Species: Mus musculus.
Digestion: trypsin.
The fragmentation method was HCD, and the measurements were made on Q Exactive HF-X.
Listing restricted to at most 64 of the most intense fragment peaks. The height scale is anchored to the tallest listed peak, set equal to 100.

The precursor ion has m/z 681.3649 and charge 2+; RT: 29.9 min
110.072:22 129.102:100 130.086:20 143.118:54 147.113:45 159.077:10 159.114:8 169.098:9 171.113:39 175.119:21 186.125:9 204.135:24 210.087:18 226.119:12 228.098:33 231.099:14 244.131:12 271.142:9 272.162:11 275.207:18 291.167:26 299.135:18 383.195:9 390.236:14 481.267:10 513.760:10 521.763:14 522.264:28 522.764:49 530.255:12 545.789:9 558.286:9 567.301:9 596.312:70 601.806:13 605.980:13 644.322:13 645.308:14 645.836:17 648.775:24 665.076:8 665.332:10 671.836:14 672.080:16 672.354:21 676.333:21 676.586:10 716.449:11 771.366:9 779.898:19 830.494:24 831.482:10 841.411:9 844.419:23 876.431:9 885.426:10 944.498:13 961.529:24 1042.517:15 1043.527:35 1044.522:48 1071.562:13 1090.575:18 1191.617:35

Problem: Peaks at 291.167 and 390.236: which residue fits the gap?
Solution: The distance between the peaks is 99.069, which fits the residue mass of valine (V), 99.068.

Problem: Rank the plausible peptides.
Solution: AVTEMNGRIVGSK
Certainty: 95%

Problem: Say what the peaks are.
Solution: 129.102 = y1-H2O; 130.086 = y1-NH3; 143.118 = a2; 147.113 = y1; 171.113 = b2; 226.119 = VGS-H2O internal; 244.131 = VGS internal; 272.162 = b3; 291.167 = y3; 383.195 = b4-H2O; 390.236 = y4; 481.267 = y9 2+; 545.789 = y10 2+; 596.312 = y11 2+; 672.354 = prec-H2O 2+; 716.449 = y7; 830.494 = y8; 841.411 = b8-H2O; 944.498 = y9-NH3; 961.529 = y9; 1071.562 = b10; 1090.575 = y10; 1191.617 = y11

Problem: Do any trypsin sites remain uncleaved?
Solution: Cleavage did not occur after R8; the total is 1.

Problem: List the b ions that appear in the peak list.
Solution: b2, b3 and b10.